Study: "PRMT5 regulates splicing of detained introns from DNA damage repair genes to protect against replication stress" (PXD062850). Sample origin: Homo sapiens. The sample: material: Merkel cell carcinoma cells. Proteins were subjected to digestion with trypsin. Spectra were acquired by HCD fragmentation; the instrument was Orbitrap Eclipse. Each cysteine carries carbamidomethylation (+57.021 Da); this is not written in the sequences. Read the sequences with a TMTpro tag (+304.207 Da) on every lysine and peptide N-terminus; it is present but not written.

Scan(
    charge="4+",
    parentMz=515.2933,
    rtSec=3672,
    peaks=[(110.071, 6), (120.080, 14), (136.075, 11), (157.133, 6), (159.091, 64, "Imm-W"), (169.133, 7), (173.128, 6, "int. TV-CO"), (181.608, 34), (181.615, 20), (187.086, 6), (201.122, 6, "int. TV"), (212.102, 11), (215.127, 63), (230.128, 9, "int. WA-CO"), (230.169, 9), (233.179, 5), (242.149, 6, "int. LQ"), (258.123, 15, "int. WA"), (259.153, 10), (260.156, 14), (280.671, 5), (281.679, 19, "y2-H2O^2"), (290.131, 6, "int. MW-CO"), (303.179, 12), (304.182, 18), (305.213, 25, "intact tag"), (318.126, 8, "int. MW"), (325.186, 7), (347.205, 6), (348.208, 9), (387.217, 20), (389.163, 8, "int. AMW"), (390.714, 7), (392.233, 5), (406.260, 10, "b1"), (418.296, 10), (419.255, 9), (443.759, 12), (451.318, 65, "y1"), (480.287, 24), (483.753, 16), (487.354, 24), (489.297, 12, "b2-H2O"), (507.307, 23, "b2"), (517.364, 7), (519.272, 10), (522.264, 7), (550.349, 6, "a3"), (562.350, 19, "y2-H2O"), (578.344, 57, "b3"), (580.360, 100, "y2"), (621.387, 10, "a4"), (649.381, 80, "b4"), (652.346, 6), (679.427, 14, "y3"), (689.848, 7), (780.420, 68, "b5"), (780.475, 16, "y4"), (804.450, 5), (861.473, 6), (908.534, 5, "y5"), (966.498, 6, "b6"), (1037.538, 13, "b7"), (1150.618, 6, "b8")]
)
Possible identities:
  TTAAMWALQTVEK: high
Mods: only the fixed ones
Formula: C80[13C]14H154N18[15N]4O26S
Protein match: Transmembrane protein 205 (TMEM205, Q6UW68)
Neutral mass: 2057.144 Da